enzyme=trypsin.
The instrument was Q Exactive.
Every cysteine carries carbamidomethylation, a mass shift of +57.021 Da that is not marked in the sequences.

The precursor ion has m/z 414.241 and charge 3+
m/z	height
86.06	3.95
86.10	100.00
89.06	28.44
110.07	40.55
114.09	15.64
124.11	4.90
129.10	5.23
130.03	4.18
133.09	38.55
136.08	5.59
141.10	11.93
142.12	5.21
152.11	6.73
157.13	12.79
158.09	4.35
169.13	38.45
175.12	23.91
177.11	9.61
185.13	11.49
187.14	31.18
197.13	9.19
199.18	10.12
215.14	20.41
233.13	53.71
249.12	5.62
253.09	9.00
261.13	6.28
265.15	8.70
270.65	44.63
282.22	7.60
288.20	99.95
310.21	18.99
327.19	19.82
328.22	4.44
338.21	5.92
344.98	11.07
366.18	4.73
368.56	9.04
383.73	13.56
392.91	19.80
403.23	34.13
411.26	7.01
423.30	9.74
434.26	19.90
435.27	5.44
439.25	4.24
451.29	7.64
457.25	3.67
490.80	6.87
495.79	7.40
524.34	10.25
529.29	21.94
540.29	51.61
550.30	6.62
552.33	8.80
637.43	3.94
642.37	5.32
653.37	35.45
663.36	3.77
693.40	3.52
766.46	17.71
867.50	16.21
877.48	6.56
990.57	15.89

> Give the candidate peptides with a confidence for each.
M[+15.9949]IITLLHDLR
Certainty: very strong, 99%

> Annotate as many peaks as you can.
175.12 (y1 +R); 288.20 (y2 +L); 403.23 (y3 +D); 540.29 (y4 +H); 270.65 (y4++); 653.37 (y5 +L); 327.19 (y5++); 766.46 (y6 +L); 383.73 (y6++); 867.50 (y7 +T); 434.26 (y7++); 490.80 (y8++ +I); 261.13 (b2 +M[+15.9949]I); 158.09 (y1-NH3); 197.13 (b2-CH4SO); 310.21 (b3-CH4SO); 411.26 (b4-CH4SO); 457.25 (b4-H2O); 524.34 (b5-CH4SO); 637.43 (b6-CH4SO); 233.13 (a2); 392.91 (p-CH4SO+++); 187.14 (internal IT-CO); 215.14 (internal IT); 253.09 (internal HD); 328.22 (internal IIT); 366.18 (internal LHD); 86.10 (imm. L/I); 110.07 (imm. H)

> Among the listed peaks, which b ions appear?
b2.

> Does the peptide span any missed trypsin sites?
No.

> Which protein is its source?
Probable acetyl-CoA acetyltransferase (FRAAL3973, Q0RIQ2), residues 356 to 365.